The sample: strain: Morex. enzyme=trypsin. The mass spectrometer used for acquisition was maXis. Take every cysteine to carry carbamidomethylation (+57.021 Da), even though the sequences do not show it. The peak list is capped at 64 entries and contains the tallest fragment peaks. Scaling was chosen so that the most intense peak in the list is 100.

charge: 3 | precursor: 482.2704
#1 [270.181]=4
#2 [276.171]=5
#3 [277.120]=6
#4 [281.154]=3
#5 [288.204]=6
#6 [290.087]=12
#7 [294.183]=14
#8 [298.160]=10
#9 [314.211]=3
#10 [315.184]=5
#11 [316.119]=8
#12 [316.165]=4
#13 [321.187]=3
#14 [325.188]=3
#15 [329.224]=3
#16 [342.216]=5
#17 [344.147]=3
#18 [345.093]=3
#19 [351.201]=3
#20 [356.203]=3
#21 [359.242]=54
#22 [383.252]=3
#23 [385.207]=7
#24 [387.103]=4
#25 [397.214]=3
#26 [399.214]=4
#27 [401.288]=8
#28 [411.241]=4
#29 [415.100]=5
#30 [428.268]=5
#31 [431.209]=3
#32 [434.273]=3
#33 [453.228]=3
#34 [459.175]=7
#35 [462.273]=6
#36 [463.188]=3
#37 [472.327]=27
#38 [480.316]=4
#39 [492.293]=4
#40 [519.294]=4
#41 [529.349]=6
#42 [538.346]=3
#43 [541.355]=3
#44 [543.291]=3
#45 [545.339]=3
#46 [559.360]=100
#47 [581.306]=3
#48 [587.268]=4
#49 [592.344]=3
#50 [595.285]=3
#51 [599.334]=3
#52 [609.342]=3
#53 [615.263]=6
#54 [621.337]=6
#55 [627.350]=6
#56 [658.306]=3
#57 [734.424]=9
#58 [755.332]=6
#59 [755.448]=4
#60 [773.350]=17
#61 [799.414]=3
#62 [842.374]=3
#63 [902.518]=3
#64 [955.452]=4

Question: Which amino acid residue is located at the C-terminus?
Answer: Arginine (R).

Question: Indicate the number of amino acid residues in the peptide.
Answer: Residues: 12.

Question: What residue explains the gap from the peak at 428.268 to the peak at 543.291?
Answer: The distance between the peaks is 115.023, which fits the residue mass of aspartate (D), 115.027.

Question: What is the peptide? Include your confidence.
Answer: WKLDDDISIIAR 99%

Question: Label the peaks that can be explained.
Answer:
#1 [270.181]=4 [?]
#2 [276.171]=5 [?]
#3 [277.120]=6 [?]
#4 [281.154]=3 [?]
#5 [288.204]=6 [?]
#6 [290.087]=12 [?]
#7 [294.183]=14 [?]
#8 [298.160]=10 [b2-17]
#9 [314.211]=3 [int ISI]
#10 [315.184]=5 [b2]
#11 [316.119]=8 [?]
#12 [316.165]=4 [?]
#13 [321.187]=3 [?]
#14 [325.188]=3 [?]
#15 [329.224]=3 [?]
#16 [342.216]=5 [y3-17]
#17 [344.147]=3 [int LDD]
#18 [345.093]=3 [?]
#19 [351.201]=3 [?]
#20 [356.203]=3 [?]
#21 [359.242]=54 [y3]
#22 [383.252]=3 [?]
#23 [385.207]=7 [?]
#24 [387.103]=4 [?]
#25 [397.214]=3 [?]
#26 [399.214]=4 [?]
#27 [401.288]=8 [?]
#28 [411.241]=4 [b3-17]
#29 [415.100]=5 [?]
#30 [428.268]=5 [b3]
#31 [431.209]=3 [?]
#32 [434.273]=3 [?]
#33 [453.228]=3 [?]
#34 [459.175]=7 [int LDDD]
#35 [462.273]=6 [?]
#36 [463.188]=3 [?]
#37 [472.327]=27 [y4]
#38 [480.316]=4 [?]
#39 [492.293]=4 [?]
#40 [519.294]=4 [?]
#41 [529.349]=6 [?]
#42 [538.346]=3 [?]
#43 [541.355]=3 [?]
#44 [543.291]=3 [b4]
#45 [545.339]=3 [?]
#46 [559.360]=100 [y5]
#47 [581.306]=3 [?]
#48 [587.268]=4 [?]
#49 [592.344]=3 [?]
#50 [595.285]=3 [?]
#51 [599.334]=3 [?]
#52 [609.342]=3 [?]
#53 [615.263]=6 [?]
#54 [621.337]=6 [y11-17(2+)]
#55 [627.350]=6 [?]
#56 [658.306]=3 [?]
#57 [734.424]=9 [?]
#58 [755.332]=6 [?]
#59 [755.448]=4 [?]
#60 [773.350]=17 [b6]
#61 [799.414]=3 [?]
#62 [842.374]=3 [?]
#63 [902.518]=3 [?]
#64 [955.452]=4 [b8-18]

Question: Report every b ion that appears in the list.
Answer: b2, b3, b4 and b6.